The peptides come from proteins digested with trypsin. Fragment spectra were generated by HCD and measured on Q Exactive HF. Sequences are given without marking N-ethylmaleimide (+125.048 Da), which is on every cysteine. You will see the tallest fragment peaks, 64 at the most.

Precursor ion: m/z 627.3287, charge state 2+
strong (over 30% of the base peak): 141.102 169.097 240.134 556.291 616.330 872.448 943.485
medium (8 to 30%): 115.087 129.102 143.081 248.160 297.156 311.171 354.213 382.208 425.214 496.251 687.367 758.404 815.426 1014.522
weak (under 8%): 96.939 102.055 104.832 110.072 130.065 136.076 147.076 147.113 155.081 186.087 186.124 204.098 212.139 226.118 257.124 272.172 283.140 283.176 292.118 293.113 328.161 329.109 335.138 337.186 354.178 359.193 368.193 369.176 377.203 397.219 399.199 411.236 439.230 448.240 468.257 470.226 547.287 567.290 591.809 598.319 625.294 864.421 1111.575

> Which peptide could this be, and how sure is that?
- AAPAAGGAAPAAETK (99%)

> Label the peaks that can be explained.
m/z 556.29: y13++
m/z 872.45: y10
m/z 169.10: internal AP
m/z 943.49: y11
m/z 240.13: b3
m/z 616.33: y6
m/z 141.10: internal AP-CO
m/z 1014.52: y12
m/z 311.17: b4
m/z 815.43: y9
m/z 687.37: y7
m/z 248.16: y2
m/z 496.25: b7
m/z 115.09: a2
m/z 382.21: b5
m/z 758.40: y8
m/z 354.21: a5
m/z 297.16: internal PAAG
m/z 425.21: internal PAAGGA
m/z 129.10: y1-H2O
m/z 143.08: b2
m/z 283.18: a4
m/z 369.18: internal PAAE
m/z 1111.58: y13
m/z 354.18: internal PAAGG
m/z 448.24: y4
m/z 147.11: y1
m/z 567.29: b8
m/z 439.23: b6
m/z 547.29: y13-H2O++
m/z 591.81: y14++
m/z 257.12: internal AAGG
m/z 377.20: y3
m/z 468.26: a7
m/z 212.14: a3
m/z 411.24: a6
m/z 470.23: internal PAAET
m/z 598.32: y6-H2O
m/z 359.19: y3-H2O
m/z 102.06: imm(E)
m/z 186.09: internal AGG

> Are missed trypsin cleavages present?
None present.

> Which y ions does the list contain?
y1, y2, y3, y4, y6, y7, y8, y9, y10, y11, y12, y13 and y14.

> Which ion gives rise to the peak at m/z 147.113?
m/z 147.113: y1, the last residue (K), charge 1+.

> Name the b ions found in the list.
b2, b3, b4, b5, b6, b7 and b8.